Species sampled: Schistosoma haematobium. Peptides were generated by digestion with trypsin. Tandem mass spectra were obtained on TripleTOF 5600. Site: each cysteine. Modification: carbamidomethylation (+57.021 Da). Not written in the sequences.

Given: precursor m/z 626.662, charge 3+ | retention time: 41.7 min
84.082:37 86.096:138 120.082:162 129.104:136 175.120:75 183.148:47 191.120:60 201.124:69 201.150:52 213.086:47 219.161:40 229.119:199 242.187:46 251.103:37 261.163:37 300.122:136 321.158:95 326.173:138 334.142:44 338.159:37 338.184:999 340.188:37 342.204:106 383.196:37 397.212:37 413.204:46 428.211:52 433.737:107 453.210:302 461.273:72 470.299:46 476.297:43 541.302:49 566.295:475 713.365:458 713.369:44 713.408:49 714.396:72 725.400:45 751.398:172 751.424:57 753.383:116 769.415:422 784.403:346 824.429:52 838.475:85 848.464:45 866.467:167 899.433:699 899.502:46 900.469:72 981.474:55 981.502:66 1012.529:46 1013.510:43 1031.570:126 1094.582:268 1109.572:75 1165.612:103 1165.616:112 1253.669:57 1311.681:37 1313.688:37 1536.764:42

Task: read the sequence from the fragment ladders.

Precursor at m/z 626.662 and 3+, hence neutral mass 1876.964 Da.

Series: y; read from: C-terminus; start: water plus a proton (19.018):
y1 175.120: +156.102 = R
y2 338.184: +163.064 = Y
y3 453.210: +115.026 = D
y4 566.295: +113.085 = L/I
y5 713.365: +147.070 = F
y6 784.403: +71.038 = A
y7 899.433: +115.030 = D
y9 1109.572: +210.139 = a gap (could be L/I + P, in either order)
y(n) 1536.764: +427.192 = an unresolved gap
Remainder from the last y ion to MH+: 341.21 = an unresolved gap

b series, reading in from the N-terminus, initial value a proton (1.007):
b2 229.119: +228.112 = a gap (could be D + L/I, or E + V, or M + P, in either order)
b3 342.204: +113.085 = L/I
b4 470.299: +128.095 = K
b(n) 769.415: +299.116 = an unresolved gap
b(n) 866.467: +97.052 = P
b(n) 1094.582: +228.115 = a gap (could be D + L/I, or E + V, in either order)
b(n) 1165.612: +71.030 = A

b 866.467 plus y 899.433 differs from the neutral mass plus two protons by 113.08 = L/I

Reading, N- to C-terminus: (228.112 Da)LK(299.116 Da)PLDAFLDYR (unresolved stretches are given as masses). I and L are not distinguished.

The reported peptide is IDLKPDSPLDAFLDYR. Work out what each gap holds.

- ID: calculated 228.111, observed 228.112
- PDS: calculated 299.112, observed 299.116
Calculated mass 1876.957 Da; observed 1876.964 Da.

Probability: 99%
Explained peaks:
84.082 → imm K-NH3
86.096 → imm L/I
120.082 → imm F
175.120 → y1
201.124 → a2
213.086 → internal PD
229.119 → b2
242.187 → internal LK
261.163 → internal FL
300.122 → internal PDS
321.158 → y2-NH3
326.173 → internal PLD
334.142 → internal DAF
338.184 → y2
342.204 → b3
397.212 → internal PLDA
413.204 → internal DSPL
428.211 → internal KPDS
433.737 → b8^2+
453.210 → y3
470.299 → b4
566.295 → y4
713.365 → y5
751.398 → b7-H2O
769.415 → b7
784.403 → y6
838.475 → a8
848.464 → b8-H2O
866.467 → b8
899.433 → y7
1094.582 → b10
1109.572 → y9
1165.612 → b11
1536.764 → y13